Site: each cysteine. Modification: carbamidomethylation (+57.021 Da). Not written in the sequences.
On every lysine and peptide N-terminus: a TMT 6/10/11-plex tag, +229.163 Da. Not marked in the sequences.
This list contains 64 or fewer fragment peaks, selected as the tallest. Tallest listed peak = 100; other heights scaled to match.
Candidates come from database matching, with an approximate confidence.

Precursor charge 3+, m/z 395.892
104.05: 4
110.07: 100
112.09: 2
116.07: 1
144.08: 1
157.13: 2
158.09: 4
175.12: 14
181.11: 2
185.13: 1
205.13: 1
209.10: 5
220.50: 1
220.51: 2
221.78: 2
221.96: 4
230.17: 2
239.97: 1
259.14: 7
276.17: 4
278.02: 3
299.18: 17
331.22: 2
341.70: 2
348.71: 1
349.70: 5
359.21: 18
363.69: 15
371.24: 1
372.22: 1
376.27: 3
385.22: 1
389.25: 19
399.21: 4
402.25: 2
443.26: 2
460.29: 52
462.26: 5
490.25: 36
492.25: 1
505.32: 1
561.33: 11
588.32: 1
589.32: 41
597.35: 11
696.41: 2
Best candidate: EMVHALTR
Estimated confidence: 0.99
Formula: C48[13C]4H89N14[15N]O14S
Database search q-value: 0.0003
Protein match: Aminotransferase (DQK91_00465, A0A6P1ZKY0)
Residues: 257-264
Measured neutral mass: 1184.654 Da
Identified fragments:
104.05 → immonium M
110.07 → immonium H
112.09 → immonium R-17
157.13 → int(AL-28)
158.09 → y1-17
175.12 → y1
181.11 → int(HA-28)
185.13 → int(AL)
209.10 → int(HA)
230.17 → cleaved tag
259.14 → y2-17
276.17 → y2
299.18 → y5^2
331.22 → a1
348.71 → y6^2
359.21 → b1
363.69 → b4^2
371.24 → y3-18
372.22 → y3-17
389.25 → y3
399.21 → b5^2
443.26 → y4-17
460.29 → y4
462.26 → a2
490.25 → b2
561.33 → a3
589.32 → b3
597.35 → y5
696.41 → y6

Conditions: The sample comes from Oceanidesulfovibrio marinus. The sample: run type: fraction series; strain: CS1; material: cells. enzyme=trypsin. Measured on Q Exactive Plus (HCD).